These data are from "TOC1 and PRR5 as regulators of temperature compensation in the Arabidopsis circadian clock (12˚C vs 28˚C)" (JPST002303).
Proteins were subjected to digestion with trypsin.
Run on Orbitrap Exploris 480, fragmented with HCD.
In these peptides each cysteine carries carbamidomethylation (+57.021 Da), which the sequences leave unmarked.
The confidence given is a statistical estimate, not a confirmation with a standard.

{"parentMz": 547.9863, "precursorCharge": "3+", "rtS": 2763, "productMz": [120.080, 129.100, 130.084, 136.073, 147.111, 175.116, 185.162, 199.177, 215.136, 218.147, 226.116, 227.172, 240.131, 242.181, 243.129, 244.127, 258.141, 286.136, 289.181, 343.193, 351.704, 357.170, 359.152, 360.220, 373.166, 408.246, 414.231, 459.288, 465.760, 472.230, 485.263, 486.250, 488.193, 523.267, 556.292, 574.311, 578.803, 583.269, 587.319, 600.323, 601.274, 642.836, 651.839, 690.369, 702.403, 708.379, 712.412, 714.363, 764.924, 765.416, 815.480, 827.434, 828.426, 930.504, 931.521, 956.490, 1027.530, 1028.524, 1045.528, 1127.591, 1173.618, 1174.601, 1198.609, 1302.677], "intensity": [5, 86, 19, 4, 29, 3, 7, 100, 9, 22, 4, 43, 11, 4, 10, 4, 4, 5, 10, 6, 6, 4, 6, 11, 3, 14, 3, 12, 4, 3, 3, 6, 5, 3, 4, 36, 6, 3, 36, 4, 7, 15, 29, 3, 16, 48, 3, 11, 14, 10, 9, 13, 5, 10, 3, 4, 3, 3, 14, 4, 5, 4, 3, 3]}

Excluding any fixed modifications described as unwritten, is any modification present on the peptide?
None.

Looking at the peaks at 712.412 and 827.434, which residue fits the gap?
For a gap of 115.022, the match is aspartate (D), with residue mass 115.027.

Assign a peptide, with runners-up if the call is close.
1. LLIEKDDLKDVAAAK (secure, 99%)

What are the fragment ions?
ion	m/z
y1	147.111
y2	218.147
y3	289.181
y4	360.220
y5	459.288
y6	574.311
y7	702.403
y7^2+	351.704
y8	815.480
y8^2+	408.246
y9	930.504
y9^2+	465.760
y10	1045.528
y10^2+	523.267
y11	1173.618
y11^2+	587.319
y12	1302.677
y12^2+	651.839
y13^2+	708.379
y14^2+	764.924
b2	227.172
b6	712.412
b7	827.434
y1-18	129.100
y1-17	130.084
y4-17	343.193
y10-18	1027.530
y10-17	1028.524
y11-17^2+	578.803
y12-18^2+	642.836
a2	199.177
int. IE-28	215.136
int. EK-18	240.131
int. LK	242.181
int. IE	243.129
int. KD	244.127
int. EK	258.141
int. DVA	286.136
int. DVAA	357.170
int. KDD	359.152
int. EKD	373.166
int. KDVA	414.231
int. KDDL	472.230
int. IEKD	486.250
int. EKDD	488.193

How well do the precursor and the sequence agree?
Calculated m/z: 547.9856; error: +1.3 ppm.